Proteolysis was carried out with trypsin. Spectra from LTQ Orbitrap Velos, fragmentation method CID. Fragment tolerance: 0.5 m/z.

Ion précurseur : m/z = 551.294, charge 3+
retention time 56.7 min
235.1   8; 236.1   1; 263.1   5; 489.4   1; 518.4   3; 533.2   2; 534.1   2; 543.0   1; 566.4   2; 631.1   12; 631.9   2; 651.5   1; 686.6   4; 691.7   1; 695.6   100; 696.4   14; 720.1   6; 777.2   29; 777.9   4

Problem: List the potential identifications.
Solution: VYEERPNILDYIK [high]

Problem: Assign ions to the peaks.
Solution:
- a2+, 235.1
- b2+, 263.1
- y12+++, 518.4
- y10++, 631.1
- y11-H2O++, 686.6
- y11++, 695.6
- y12++, 777.2

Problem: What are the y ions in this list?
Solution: y10, y11 and y12.

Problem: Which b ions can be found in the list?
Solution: b2.

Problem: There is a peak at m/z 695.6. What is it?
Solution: m/z 695.6 = y11++; the last 11 residues (EERPNILDYIK), charge 2+.

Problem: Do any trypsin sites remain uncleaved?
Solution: No missed sites.